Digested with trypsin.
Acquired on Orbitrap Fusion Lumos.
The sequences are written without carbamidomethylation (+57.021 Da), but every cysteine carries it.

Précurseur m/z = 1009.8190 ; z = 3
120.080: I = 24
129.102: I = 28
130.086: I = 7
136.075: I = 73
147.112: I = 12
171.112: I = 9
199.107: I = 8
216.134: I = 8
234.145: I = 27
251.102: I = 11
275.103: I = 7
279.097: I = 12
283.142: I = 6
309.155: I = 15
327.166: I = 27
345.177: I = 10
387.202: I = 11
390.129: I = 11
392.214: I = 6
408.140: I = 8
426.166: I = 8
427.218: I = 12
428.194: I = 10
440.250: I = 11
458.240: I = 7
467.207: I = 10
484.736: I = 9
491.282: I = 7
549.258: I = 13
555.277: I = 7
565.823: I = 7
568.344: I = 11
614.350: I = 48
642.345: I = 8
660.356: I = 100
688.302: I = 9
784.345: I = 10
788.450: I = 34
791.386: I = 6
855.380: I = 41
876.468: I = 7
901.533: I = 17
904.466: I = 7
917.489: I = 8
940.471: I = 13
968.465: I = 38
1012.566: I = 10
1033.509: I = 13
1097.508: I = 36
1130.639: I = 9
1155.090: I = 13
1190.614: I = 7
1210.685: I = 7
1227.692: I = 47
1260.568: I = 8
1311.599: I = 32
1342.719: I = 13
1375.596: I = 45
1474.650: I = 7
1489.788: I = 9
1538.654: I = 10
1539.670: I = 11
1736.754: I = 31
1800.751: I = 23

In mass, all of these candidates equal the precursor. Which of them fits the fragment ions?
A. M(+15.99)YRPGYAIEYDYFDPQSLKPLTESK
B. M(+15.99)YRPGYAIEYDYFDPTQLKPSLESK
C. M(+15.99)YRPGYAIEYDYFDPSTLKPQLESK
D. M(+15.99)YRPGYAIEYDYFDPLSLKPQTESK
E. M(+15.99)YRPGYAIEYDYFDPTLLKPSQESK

Candidate B, M(+15.99)YRPGYAIEYDYFDPTQLKPSLESK.

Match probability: 0.99
Matched peaks: y1 at 147.112, y2 at 234.145, y6 at 660.356, y7 at 788.450, y8 at 901.533, y10 at 1130.639, y10++ at 565.823, y11 at 1227.692, y11++ at 614.350, y12 at 1342.719, y13 at 1489.788, b3 at 467.207, b6 at 784.345, b7 at 855.380, b7++ at 428.194, b8 at 968.465, b8++ at 484.736, b9 at 1097.508, b9++ at 549.258, b10 at 1260.568, b11 at 1375.596, b11++ at 688.302, b12 at 1538.654, b14 at 1800.751, y1-H2O at 129.102, y1-NH3 at 130.086, y2-H2O at 216.134, y3-H2O at 345.177, y6-H2O at 642.345, y9-NH3 at 1012.566, b7-CH4SO at 791.386, b8-CH4SO at 904.466, b9-CH4SO at 1033.509, b11-CH4SO at 1311.599, b14-CH4SO at 1736.754, a8 at 940.471, int(PT-CO) at 171.112, int(PT) at 199.107, int(YD-CO) at 251.102, int(YD) at 279.097, int(PTQ-H2O) at 309.155, int(PTQ) at 327.166, int(EYD-H2O) at 390.129, int(EYD) at 408.140, int(DYF) at 426.166, int(PSLE) at 427.218, int(PTQL) at 440.250, int(PTQLK) at 568.344, immonium F at 120.080, immonium Y at 136.075, b12 13C at 1539.670